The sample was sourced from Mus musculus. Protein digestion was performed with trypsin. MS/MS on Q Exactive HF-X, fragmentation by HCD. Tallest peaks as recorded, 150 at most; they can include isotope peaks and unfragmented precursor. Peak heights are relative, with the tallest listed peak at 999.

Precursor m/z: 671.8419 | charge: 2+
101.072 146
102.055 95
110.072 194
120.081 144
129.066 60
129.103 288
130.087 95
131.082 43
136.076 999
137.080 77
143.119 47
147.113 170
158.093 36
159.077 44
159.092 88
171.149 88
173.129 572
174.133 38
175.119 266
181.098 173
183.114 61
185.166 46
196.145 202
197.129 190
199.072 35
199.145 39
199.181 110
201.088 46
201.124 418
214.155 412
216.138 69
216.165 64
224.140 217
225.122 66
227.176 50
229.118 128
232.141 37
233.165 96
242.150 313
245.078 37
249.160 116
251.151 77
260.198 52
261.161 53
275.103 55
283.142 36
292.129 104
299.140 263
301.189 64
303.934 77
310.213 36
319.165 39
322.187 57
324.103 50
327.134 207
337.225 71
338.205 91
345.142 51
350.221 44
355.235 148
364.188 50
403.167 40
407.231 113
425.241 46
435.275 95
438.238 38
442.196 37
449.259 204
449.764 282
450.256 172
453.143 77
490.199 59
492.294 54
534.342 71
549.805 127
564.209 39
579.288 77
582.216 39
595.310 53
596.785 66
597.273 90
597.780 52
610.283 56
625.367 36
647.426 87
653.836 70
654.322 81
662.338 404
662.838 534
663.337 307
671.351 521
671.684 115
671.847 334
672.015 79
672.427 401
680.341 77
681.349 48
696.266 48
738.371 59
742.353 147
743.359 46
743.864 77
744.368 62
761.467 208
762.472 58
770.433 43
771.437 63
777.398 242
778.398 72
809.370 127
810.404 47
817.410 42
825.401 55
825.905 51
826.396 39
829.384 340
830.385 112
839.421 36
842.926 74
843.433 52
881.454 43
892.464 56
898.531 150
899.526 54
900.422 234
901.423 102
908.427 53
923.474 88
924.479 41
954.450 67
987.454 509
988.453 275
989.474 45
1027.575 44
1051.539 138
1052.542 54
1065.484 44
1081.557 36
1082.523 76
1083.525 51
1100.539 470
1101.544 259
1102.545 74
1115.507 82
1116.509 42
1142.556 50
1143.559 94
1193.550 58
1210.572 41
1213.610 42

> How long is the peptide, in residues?
Length: 11 residues.

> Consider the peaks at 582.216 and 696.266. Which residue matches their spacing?
The two peaks differ by 114.050; this matches asparagine (N), residue mass 114.043.

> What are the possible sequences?
EDAEHNLVLFR, 0.98

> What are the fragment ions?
[(662.838, "parent-H2O++"), (671.847, "parent++"), (663.337, "parent-H2O++ isotope"), (449.764, "y7++"), (175.119, "y1"), (761.467, "y6"), (110.072, "immonium H"), (898.531, "y7"), (120.081, "immonium F"), (549.805, "y9++"), (435.275, "y3"), (102.055, "a1"), (647.426, "y5"), (534.342, "y4"), (762.472, "y6 isotope"), (322.187, "y2"), (899.526, "y7 isotope"), (908.427, "b8"), (696.266, "b6"), (1027.575, "y8"), (582.216, "b5"), (564.209, "b5-H2O"), (245.078, "b2"), (158.093, "y1-NH3")]
Looks chimeric with: QLLSASYEFQR [z=2] - b2 242.150, b3 355.235, y4 579.288, y5 742.353, y6 829.384, y7 900.422, y8 987.454, y9 1100.539